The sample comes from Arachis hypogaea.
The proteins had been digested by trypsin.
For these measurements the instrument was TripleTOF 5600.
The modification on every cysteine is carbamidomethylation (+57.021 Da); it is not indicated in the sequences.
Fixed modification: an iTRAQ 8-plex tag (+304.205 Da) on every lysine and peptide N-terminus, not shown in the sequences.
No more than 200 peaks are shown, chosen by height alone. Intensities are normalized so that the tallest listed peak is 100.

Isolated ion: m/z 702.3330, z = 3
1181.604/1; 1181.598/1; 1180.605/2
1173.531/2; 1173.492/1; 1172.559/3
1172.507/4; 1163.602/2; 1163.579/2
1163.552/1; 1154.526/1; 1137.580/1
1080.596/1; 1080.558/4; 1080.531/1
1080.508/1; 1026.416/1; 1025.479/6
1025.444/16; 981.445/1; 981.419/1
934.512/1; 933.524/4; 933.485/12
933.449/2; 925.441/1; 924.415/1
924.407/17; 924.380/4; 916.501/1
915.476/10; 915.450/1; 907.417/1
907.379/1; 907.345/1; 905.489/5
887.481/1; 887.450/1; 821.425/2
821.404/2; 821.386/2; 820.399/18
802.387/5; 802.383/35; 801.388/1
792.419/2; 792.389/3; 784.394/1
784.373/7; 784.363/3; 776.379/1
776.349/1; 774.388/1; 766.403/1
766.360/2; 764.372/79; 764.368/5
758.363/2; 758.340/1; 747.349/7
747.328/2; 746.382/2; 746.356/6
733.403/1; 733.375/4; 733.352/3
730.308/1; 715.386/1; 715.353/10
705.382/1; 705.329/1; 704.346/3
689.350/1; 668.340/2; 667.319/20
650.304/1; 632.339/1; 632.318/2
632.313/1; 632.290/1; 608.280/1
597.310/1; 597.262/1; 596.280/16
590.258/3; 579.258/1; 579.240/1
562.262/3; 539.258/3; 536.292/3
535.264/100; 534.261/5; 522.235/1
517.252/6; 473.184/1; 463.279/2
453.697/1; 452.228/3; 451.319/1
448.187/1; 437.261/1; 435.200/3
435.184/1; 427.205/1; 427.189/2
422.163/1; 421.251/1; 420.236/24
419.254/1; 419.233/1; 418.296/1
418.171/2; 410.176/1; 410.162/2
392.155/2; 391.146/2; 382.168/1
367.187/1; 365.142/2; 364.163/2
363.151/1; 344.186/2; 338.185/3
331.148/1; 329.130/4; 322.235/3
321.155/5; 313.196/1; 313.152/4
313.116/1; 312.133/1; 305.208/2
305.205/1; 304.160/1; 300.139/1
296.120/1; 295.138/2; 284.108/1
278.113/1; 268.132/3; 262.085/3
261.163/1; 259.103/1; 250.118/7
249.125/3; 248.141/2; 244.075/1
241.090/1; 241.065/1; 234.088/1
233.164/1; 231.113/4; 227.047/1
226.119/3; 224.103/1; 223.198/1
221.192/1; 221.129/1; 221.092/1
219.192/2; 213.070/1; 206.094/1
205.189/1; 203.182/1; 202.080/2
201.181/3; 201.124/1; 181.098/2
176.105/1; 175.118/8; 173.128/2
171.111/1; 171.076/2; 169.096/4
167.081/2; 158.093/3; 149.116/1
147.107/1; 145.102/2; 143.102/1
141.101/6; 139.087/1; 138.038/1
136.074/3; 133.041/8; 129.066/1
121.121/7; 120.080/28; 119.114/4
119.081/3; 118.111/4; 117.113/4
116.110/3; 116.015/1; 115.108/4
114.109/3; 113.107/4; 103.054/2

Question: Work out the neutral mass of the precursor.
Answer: With 1.00728 as the proton mass, (m/z − 1.00728) × 3 = 2103.977 Da.

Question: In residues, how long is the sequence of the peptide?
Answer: Its length is 16 residues.

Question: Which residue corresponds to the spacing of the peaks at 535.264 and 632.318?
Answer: Peak-to-peak difference 97.054; matches proline (P), residue mass 97.053.

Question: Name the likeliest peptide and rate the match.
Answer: DDPTSLFTCPAGSNYR 0.99

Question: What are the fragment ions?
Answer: 113.11 reporter | 114.11 reporter | 115.11 reporter | 116.11 reporter | 117.11 reporter | 118.11 reporter | 119.11 reporter | 121.12 reporter | 129.07 internal-AG | 136.07 Y immonium | 141.10 internal-PA-CO | 158.09 y1-NH3 | 169.10 internal-PA | 173.13 internal-SL-CO | 175.12 y1 | 201.12 internal-SL | 221.13 internal-FT-CO | 226.12 internal-PAG | 231.11 internal-FT-H2O | 244.08 internal-TC-H2O | 249.13 internal-FT | 250.12 internal-NY-CO | 259.10 internal-GSN | 262.09 internal-TC | 278.11 internal-NY | 313.15 internal-PAGS | 321.16 y2-NH3 | 329.13 internal-CPA | 338.19 y2 | 420.24 b1 | 435.20 y3-NH3 | 452.23 y3 | 453.70 y8-H2O++ | 517.25 b2-H2O | 522.24 y4-NH3 | 535.26 b2 | 539.26 y4 | 579.26 y5-NH3 | 590.26 internal-PAGSNY | 596.28 y5 | 632.32 b3 | 667.32 y6 | 715.35 b4-H2O | 733.38 b4 | 746.36 y7-H2O | 747.35 y7-NH3 | 764.37 y7 | 802.39 b5-H2O | 820.40 b5 | 821.40 b5 M+1 | 905.49 a6 | 907.38 y8-NH3 | 915.48 b6-H2O | 924.41 y8 | 933.49 b6 | 1025.44 y9 | 1080.56 b7 | 1154.53 y10-H2O | 1163.58 b8-H2O | 1172.51 y10

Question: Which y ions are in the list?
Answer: y1, y2, y3, y4, y5, y6, y7, y8, y9 and y10.

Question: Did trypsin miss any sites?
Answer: Zero missed sites.

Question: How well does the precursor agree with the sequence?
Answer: The calculated m/z equals 702.3352; accordingly, the error equals -3.2 ppm.